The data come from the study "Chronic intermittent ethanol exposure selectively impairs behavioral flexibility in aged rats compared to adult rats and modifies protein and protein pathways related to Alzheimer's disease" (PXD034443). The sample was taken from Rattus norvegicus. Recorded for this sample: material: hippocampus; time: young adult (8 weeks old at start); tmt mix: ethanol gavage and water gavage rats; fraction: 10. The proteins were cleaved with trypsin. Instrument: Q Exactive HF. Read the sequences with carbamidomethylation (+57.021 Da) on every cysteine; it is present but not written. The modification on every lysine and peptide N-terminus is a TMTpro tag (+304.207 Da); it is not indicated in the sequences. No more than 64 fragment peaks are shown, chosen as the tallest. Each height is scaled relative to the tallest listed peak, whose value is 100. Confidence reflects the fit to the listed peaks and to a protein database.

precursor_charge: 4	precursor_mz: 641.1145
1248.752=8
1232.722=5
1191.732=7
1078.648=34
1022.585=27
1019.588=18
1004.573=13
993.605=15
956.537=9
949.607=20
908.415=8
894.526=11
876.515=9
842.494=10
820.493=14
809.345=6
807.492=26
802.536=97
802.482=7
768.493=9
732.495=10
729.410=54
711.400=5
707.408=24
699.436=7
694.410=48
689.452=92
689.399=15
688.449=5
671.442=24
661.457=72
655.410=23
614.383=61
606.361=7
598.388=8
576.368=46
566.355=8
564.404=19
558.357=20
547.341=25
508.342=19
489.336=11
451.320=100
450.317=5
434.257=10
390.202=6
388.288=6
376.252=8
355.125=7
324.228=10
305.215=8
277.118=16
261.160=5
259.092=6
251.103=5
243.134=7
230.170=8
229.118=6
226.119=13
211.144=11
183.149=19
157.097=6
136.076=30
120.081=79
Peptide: ALSILFEIGVEENLDYK [99%]
Formula: C106[13C]14H191N21[15N]4O35; Precursor mass error: +0.1 ppm; Bonds covered: 14 of 16; Protein match: Receptor-type tyrosine-protein phosphatase zeta (Ptprz1, Q62656); Taxon: Rattus norvegicus; Observed mass: 2560.429 Da; Stretches of unproven order: V10-E12
Marked peaks: 451.320 -> y1; 614.383 -> y2; 729.410 -> y3; 842.494 -> y4; 956.537 -> y5; 376.252 -> b1; 489.336 -> b2; 576.368 -> b3; 689.452 -> b4; 802.536 -> b5; 949.607 -> b6; 1078.648 -> b7; 1191.732 -> b8; 1248.752 -> b9; 711.400 -> y3-H2O; 558.357 -> b3-H2O; 671.442 -> b4-H2O; 157.097 -> internal GV; 229.118 -> internal VE; 243.134 -> internal EI; 259.092 -> internal EE; 261.160 -> internal LF; 277.118 -> internal FE; 390.202 -> internal LFE; 120.081 -> imm(F); 136.076 -> imm(Y); 305.215 -> whole tag
Probable co-eluting peptide: EIFLSQPILLELEAPLK/4 at m/z 641.14, with 547.341 -> b2; 564.404 -> y2; 661.457 -> y3; 694.410 -> b3; 732.495 -> y4; 807.492 -> b4; 894.526 -> b5; 1022.585 -> b6; 1232.722 -> b8